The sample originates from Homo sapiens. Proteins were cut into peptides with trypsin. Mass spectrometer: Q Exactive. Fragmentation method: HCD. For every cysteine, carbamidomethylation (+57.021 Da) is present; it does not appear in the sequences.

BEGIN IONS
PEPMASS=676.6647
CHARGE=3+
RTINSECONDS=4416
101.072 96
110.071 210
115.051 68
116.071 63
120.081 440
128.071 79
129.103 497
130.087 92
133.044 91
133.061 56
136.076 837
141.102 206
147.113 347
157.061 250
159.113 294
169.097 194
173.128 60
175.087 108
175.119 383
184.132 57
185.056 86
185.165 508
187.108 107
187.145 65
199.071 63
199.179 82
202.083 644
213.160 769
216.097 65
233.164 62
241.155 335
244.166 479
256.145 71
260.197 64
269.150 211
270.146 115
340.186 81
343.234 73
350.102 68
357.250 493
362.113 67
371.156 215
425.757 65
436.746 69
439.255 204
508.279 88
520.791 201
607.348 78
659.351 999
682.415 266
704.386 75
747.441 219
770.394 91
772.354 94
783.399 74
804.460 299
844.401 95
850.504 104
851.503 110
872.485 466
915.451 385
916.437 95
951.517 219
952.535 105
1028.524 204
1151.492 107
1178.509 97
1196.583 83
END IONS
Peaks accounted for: immonium F = 120.081, y1-H2O = 129.103, y1-NH3 = 130.087, immonium C(cam) = 133.044, immonium Y = 136.076, y1 = 147.113, b2-NH3 = 185.056, b2 = 202.083, y2 = 244.166, y3 = 343.234, b3 = 362.113, y8++ = 436.746, y5 = 607.348, y8 = 872.485
Peptide candidates:
* SNCKPSTFAYPAPLEVPK, carrying a sodium ion in place of a proton (+21.982 Da) at an undetermined site (confidence 40%)
* another sequence or form (confidence 60%)
Measured neutral mass: 2026.972 Da